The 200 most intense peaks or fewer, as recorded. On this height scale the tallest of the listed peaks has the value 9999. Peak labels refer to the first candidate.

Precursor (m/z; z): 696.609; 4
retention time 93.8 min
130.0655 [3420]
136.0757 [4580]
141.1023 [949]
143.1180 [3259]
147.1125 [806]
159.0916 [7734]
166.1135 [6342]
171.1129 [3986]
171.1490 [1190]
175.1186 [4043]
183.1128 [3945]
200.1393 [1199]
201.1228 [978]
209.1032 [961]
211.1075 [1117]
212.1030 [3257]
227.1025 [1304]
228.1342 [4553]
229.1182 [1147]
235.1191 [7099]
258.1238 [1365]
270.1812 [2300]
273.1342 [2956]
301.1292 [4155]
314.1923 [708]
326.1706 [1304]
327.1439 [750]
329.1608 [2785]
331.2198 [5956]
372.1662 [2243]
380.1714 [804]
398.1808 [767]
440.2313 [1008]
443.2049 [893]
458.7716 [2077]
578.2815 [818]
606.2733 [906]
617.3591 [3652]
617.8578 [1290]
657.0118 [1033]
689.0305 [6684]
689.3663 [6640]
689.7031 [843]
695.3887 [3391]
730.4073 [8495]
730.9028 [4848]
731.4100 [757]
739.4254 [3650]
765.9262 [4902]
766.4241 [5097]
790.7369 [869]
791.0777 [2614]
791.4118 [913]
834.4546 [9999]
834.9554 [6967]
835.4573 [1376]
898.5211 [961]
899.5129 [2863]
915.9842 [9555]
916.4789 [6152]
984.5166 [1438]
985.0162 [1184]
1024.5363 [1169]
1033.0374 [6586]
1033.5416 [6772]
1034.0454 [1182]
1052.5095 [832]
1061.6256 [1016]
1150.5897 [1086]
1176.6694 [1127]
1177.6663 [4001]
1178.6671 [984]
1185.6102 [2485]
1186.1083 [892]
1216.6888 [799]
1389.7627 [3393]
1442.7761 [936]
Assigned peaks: 175.1186: y1+; 331.2198: y2+; 166.1135: y2++; 458.7716: y7++; 617.3591: y10++; 730.4073: y12++; 765.9262: y13++; 834.4546: y14++; 915.9842: y15++; 984.5166: y16++; 1033.0374: y17++; 689.0305: y17+++; 1185.6102: y20++; 790.7369: y20+++; 228.1342: b2+; 314.1923: y2-NH3+; 898.5211: y7-H2O+; 899.5129: y7-NH3+; 1216.6888: y10-NH3+; 1442.7761: y12-NH3+; 1024.5363: y17-NH3++; 211.1075: b2-NH3+; 200.1393: a2+; 201.1228: int EV-CO; 209.1032: int HA; 227.1025: int PE; 229.1182: int EV; 235.1191: int PH; 258.1238: int WA; 273.1342: int NW-CO; 301.1292: int NW; 326.1706: int PEV; 329.1608: int WAA; 372.1662: int NWA; 398.1808: int YPH; 443.2049: int NWAA; 136.0757: imm. Y; 159.0916: imm. W; 617.8578: y10++ isotope; 689.3663: y17+++ isotope; 689.7031: y17+++ 2nd isotope; 730.9028: y12++ isotope; 731.4100: y12++ 2nd isotope; 766.4241: y13++ isotope; 834.9554: y14++ isotope; 835.4573: y14++ 2nd isotope; 916.4789: y15++ isotope; 985.0162: y16++ isotope; 1033.5416: y17++ isotope; 1034.0454: y17++ 2nd isotope; 1186.1083: y20++ isotope
Interpretation: INWAAYPHYHAPEVFAPFILDRR (99%)
Mods: none | Calculated mass: 2782.4132 Da | Cleavages seen: 12 of 22 | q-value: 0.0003 | From protein: Prenylcysteine oxidase (KK1_030922, A0A151RY30) | Location: 422-444 | Measured neutral mass: 2782.407 Da | Order not fixed by the main ion series: I1-N2, A4-Y6, P12-E13, V14-A16, P17-D21

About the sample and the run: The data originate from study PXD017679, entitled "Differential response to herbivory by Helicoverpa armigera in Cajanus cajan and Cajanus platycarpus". The biological material was derived from Cajanus cajan. Leaf protein extraction, FASP digestion with trypsin, C18 stage-tip cleanup, LC-MS/MS on Q Exactive HF. Digestion protease: trypsin. Instrument = Q Exactive HF.